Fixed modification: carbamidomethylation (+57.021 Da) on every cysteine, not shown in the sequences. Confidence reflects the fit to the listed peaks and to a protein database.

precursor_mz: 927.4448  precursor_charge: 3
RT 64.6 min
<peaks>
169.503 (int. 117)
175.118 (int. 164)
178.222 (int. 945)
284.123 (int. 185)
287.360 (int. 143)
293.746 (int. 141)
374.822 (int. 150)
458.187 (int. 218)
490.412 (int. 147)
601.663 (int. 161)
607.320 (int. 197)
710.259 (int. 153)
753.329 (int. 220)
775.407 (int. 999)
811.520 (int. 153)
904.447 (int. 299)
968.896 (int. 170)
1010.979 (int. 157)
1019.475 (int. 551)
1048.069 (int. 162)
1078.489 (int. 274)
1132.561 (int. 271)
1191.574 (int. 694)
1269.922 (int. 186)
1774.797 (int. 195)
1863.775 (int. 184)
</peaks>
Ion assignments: 175.12 (y1 +R), 607.32 (y5), 775.41 (y7 +PA), 904.45 (y8 +E), 1019.48 (y9 +D), 1132.56 (y10 +L), 753.33 (b6), 1078.49 (b9 +PDL), 1191.57 (b10 +L), 284.12 (b3-H2O), 458.19 (internal-PSASD)
Top hit: DSVWQHPDLLPSASDLDEPAGFIDR [90%]
Theoretical neutral mass: 2779.3089 Da | Backbone bonds with an ion: 9 of 24 | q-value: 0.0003 | Neutral mass: 2779.313 Da

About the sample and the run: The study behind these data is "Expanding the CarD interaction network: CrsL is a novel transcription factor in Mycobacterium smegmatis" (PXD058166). Organism(s): Mycolicibacterium smegmatis. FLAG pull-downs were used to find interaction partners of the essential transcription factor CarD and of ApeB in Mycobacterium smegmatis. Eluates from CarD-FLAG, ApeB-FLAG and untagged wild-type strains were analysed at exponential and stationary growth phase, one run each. The sample: material: cells; genotype: ApeB-FLAG; treatment: anhydrotetracycline induction; dose: 10 ng/mL anhydrotetracycline; time: stationary phase (24 h); medium: Middlebrook 7H9 with 0.2% glycerol and 0.05% Tween 80; extract: anti-FLAG immunoprecipitation eluate. Proteolysis was carried out with trypsin. Instrument: Orbitrap Fusion Lumos (fragmentation by HCD).